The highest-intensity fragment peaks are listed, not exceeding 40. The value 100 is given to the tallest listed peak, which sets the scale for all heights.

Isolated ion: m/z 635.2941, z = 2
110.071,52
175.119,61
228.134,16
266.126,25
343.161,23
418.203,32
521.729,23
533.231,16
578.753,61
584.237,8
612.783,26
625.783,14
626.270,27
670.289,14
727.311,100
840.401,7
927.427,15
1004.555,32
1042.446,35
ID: INDSLGHDAGDR
Estimated probability: 99%
Modified residues: none
Formula: C50H80N18O21
Intensity explained: 78%
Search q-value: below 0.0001
Neutral mass: 1268.574 Da
Order not shown by the fragments: A9-D11
Labelled peaks: y1 at 175.119, y4 at 418.203, y5 at 533.231, y6 at 670.289, y7 at 727.311, y8 at 840.401, y9 at 927.427, y10 at 1042.446, y10 2+ at 521.729, y11 2+ at 578.753, b2 at 228.134, b3 at 343.161, immonium H at 110.071

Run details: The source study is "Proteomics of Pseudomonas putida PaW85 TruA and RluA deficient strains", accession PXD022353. The sample originates from Pseudomonas putida KT2440. Sample details: strain: PaW85 (KT2440 isogenic); material: whole cells; genotype: rluA deletion; medium: M9 glucose + casamino acids; time: mid-log phase. Digestion was done with trypsin. The mass spectrometer was LTQ Orbitrap XL.